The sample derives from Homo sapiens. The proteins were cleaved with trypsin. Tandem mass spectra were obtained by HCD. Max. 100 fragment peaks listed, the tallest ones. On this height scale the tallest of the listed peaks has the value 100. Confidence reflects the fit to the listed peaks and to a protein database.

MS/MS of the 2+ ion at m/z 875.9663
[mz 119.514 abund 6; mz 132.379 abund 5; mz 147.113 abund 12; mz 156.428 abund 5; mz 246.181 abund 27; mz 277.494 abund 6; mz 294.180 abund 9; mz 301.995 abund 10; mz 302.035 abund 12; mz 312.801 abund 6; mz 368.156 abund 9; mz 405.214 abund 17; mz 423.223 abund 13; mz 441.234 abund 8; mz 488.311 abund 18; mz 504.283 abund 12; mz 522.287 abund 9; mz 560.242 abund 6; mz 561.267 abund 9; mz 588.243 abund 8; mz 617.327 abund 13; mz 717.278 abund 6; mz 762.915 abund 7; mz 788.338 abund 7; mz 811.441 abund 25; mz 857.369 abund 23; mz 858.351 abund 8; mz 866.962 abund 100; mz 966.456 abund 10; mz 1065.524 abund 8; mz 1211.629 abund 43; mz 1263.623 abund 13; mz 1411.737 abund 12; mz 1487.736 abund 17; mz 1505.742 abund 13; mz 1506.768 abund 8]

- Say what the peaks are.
  147.11 is y1+ +K, 246.18 is y2+ +V, 488.31 is y4+ +LE, 1211.63 is y10+, 1411.74 is y12+ +TV, 762.92 is y13++ +I, 811.44 is y14++ +P, 441.23 is b4+, 1263.62 is b11+, 1505.74 is b13+ +LE, 423.22 is b4-H2O+, 522.29 is b5-H2O+, 1487.74 is b13-H2O+, 866.96 is parent-H2O++

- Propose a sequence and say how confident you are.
  - EPITVPERPEDLEVK	99%

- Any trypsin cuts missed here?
  No.

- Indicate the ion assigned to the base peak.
  For m/z 866.962, the assignment is parent-H2O++: the whole peptide after loss of water.